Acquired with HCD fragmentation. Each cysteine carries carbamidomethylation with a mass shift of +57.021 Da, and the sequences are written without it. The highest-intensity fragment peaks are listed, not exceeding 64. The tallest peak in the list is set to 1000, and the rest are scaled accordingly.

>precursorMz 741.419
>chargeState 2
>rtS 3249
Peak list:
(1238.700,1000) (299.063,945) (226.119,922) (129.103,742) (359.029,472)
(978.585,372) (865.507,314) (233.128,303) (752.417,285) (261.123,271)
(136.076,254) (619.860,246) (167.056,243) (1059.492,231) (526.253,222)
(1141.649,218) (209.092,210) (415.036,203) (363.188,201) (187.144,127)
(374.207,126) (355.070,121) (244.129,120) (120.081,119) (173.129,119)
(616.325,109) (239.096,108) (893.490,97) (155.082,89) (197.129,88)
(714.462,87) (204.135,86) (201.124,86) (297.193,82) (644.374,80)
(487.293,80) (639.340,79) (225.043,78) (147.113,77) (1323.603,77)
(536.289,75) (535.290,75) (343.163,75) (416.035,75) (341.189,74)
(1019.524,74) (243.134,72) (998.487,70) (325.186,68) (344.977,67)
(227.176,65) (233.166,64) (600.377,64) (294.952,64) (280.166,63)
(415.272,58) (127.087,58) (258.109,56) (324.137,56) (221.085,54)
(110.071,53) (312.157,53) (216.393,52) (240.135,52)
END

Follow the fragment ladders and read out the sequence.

The precursor ion at m/z 741.419 carries charge 2+, so its neutral mass is 1480.823 Da.

y series, reading in from the C-terminus, initial value water plus a proton (19.018):
y1 147.113: +128.095 = K
y3 363.188: +216.075 = possibly D + T, or E + S
y4 526.253: +163.065 = Y
y5 639.340: +113.087 = L/I
y6 752.417: +113.077 = L/I
y7 865.507: +113.090 = L/I
y8 978.585: +113.078 = L/I
y9 1141.649: +163.064 = Y
y10 1238.700: +97.051 = P
How far from the last y ion to MH+? 243.13 = possibly D + K, or R + S

From these steps alone: [gap 243.13]PYLLLLY[gap 216.075]K. I and L are not distinguished.

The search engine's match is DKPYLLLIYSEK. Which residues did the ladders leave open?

243.13: DK, 243.122 by calculation
216.075: SE, 216.075 by calculation
Its calculated mass is 1480.818 Da, and the precursor gives 1480.823.

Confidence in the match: 0.99
Matched peaks: y1-18 (129.103); imm. Y (136.076); y1 (147.113); b2-18 (226.119); b2 (244.129); y3 (363.188); int(PYL) (374.207); int(PYLL) (487.293); y4 (526.253); int(PYLLL) (600.377); y10(2+) (619.860); y5 (639.340); y6 (752.417); y7 (865.507); y8 (978.585); y9 (1141.649); y10 (1238.700)